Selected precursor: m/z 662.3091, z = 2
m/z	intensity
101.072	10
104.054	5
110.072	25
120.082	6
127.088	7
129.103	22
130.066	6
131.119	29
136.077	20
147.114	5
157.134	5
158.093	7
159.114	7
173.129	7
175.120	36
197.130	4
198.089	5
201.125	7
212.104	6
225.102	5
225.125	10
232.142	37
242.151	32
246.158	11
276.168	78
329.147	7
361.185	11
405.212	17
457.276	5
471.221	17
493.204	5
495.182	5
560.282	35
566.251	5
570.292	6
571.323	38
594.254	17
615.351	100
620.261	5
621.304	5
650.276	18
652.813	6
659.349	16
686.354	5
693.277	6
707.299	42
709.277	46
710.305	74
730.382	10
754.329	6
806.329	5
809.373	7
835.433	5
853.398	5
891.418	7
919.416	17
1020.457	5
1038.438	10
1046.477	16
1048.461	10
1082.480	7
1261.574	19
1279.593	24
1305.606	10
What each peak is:
175.120 → y1
276.168 → y2
405.212 → y3
615.351 → y5
754.329 → y6
853.398 → y7
1082.480 → y9
242.151 → b2
471.221 → b4
570.292 → b5
709.277 → b6
806.329 → b7
919.416 → b8
1048.461 → b9
158.093 → y1-NH3
225.125 → b2-NH3
891.418 → a8
1020.457 → a9
329.147 → internal NDV
101.072 → imm Q
Sequence: LQNDVDPIETR with an aluminium ion in place of three protons (+23.958 Da); the site is not settled
Confidence: 90%
Neutral mass: 1322.604 Da

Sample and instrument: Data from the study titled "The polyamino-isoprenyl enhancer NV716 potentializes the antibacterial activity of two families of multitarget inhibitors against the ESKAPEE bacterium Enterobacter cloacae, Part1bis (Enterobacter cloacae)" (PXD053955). Taxonomy: Enterobacter cloacae. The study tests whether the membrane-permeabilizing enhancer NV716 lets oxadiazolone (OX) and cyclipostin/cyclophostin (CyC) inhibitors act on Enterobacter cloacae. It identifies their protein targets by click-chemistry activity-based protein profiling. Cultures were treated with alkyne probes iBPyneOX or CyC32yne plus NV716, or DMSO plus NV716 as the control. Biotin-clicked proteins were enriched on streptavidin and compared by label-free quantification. Sample details: strain: ATCC 23355; material: cell lysate; extract: streptavidin enrichment of click-labelled proteins. Enzyme used for proteolysis: trypsin. Which instrument? Q Exactive Plus. Fragments with a clear isotope pattern were recalculated as singly charged ions.